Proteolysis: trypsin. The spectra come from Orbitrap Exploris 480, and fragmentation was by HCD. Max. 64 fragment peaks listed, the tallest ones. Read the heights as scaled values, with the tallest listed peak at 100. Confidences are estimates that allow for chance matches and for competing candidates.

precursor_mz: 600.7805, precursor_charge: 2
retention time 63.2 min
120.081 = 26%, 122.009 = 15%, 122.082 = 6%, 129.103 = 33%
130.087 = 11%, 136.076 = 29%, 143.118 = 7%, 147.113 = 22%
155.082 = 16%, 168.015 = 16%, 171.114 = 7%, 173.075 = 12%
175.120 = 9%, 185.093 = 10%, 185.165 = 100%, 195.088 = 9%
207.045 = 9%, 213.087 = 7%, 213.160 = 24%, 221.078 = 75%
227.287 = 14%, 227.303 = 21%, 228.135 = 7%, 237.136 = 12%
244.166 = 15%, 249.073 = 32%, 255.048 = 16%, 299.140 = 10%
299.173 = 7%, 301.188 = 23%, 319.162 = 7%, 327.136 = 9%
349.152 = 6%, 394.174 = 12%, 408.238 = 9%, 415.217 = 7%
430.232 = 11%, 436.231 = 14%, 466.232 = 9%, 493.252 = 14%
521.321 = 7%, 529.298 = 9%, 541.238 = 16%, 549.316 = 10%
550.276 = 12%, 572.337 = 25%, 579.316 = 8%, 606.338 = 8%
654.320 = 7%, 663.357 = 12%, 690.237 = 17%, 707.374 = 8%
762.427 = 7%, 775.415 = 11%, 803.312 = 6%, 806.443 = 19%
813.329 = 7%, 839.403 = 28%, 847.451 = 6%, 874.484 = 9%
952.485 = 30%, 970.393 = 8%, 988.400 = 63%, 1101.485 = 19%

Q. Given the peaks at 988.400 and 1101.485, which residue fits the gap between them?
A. A gap of 113.085 fits leucine or isoleucine (L/I), residue mass 113.084.

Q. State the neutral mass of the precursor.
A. 1199.546 Da, where the mass equals 2 times (m/z − 1.00728).

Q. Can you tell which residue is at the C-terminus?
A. Cysteine (C)

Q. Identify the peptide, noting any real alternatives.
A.
1. VLGQLHGGPSSC(+45.99) (99%)

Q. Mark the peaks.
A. y1 at 168.015 | y2 at 255.048 | y7 at 690.237 | y10 at 988.400 | y11 at 1101.485 | b2 at 213.160 | b8 at 762.427 | y10-H2O at 970.393 | a2 at 185.165 | int. LGQ at 299.173 | int. GQLH at 436.231

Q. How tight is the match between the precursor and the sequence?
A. Since the calculated m/z is 600.7786, the error works out to +3.1 ppm.

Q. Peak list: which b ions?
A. b2 and b8.

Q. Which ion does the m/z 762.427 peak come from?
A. m/z: 762.427 | Ion: b8 | Description: the first 8 residues (VLGQLHGG), charge 1+